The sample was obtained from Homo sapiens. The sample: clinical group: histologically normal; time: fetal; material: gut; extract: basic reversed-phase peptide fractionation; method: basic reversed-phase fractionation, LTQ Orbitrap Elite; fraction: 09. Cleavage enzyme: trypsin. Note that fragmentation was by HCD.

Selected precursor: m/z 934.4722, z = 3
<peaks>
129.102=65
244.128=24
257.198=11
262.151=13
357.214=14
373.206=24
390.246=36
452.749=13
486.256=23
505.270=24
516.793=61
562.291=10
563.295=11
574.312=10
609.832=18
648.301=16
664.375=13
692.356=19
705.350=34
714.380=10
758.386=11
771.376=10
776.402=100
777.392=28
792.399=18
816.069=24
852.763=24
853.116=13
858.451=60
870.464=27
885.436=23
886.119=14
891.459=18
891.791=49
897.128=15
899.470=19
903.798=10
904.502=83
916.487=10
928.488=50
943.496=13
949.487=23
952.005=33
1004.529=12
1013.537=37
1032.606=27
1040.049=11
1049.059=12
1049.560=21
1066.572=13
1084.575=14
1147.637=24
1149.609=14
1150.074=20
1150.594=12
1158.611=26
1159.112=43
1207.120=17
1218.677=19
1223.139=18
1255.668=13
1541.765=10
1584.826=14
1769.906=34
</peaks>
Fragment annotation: y3 +RSK = 390.246 | y4 +D = 505.270 | y6 +AE = 705.350 | y7 +A = 776.402 | y8 +K = 904.502 | y8(2+) = 452.749 | y9 +K = 1032.606 | y9(2+) = 516.793 | y10 +D = 1147.637 | y10(2+) = 574.312 | y11(2+) +A = 609.832 | y17(2+) = 952.005 | y21(2+) = 1158.611 | b3 +LDK = 357.214 | b4 +E = 486.256 | b8 = 899.470 | b12(2+) = 692.356 | b14(2+) +AE = 792.399 | b16(2+) +AD = 885.436 | b17(2+) +K = 949.487 | b18(2+) +K = 1013.537 | b19(2+) +A = 1049.059 | b20(2+) +A = 1084.575 | y1-H2O = 129.102 | y7-H2O = 758.386 | y17-NH3(2+) = 943.496 | y21-NH3(2+) = 1150.074 | b18-H2O(2+) = 1004.529 | b19-H2O(2+) = 1040.049 | p-H2O(3+) = 928.488 | b19(2+)+i = 1049.560 | y21(2+)+i = 1159.112
Candidate peptides:
  LDKENALDRAEQAEADKKAAEDRSK	probable, 90%
Modifications: none; Precursor mass error: -0.1 ppm; Bond coverage: 13 of 24; Protein: Tropomyosin alpha-1 chain (TPM1, P09493); Residues: 13-37; Protein's organism: Homo sapiens; Residues whose order the peaks leave open: L1-K3, N5-D8, R9-Q12, A13-E14, R23-K25